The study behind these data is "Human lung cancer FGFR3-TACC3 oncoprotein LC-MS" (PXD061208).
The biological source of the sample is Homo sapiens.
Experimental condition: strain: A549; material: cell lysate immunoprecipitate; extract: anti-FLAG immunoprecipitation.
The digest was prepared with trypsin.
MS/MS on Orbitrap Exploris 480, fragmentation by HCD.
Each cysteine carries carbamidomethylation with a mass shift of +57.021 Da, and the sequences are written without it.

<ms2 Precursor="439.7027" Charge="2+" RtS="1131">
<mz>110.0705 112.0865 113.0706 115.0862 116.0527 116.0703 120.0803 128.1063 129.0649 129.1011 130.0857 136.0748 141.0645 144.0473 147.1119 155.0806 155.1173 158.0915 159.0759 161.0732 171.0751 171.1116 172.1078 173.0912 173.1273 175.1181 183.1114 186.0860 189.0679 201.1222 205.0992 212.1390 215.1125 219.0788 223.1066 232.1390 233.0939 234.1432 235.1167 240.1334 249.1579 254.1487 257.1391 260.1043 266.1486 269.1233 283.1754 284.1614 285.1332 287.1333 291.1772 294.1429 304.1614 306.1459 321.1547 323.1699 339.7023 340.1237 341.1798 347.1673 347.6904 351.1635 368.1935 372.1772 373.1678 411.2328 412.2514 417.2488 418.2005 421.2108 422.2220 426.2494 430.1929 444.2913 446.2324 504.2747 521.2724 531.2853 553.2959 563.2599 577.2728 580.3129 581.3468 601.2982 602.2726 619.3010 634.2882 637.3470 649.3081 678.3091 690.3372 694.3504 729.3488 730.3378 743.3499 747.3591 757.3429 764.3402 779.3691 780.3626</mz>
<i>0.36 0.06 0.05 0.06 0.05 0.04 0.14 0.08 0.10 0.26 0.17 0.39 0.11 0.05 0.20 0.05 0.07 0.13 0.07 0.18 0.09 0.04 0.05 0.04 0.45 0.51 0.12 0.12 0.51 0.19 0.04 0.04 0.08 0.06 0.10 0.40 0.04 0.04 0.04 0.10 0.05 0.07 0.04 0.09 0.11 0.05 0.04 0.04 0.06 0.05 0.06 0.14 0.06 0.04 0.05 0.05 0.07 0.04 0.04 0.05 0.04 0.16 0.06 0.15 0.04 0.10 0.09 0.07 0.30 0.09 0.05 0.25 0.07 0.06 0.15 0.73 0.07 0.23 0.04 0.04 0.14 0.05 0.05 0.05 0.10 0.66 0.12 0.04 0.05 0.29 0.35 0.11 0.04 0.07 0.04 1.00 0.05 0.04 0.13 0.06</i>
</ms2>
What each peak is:
175.1181: y1+ +R
304.1614: y2+ +E
504.2747: y4+ +SL
619.3010: y5+ +N[Deamidated]
690.3372: y6+ +A
747.3591: y7+ +G
189.0679: b2+ +MG
260.1043: b3+ +A
158.0915: y1-NH3+
287.1333: y2-NH3+
602.2726: y5-NH3+
729.3488: y7-H2O+
730.3378: y7-NH3+
161.0732: a2+
112.0865: imm. R-NH3
First choice: MGAN[Deamidated]SLER
Match probability: 99%
Modified residues: deamidation on N4 | Monoisotopic mass: 877.3964 Da | Precursor mass error: -6.3 ppm | Intensity explained: 35% | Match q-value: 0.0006 | Protein's organism: Homo sapiens | Observed mass: 877.391 Da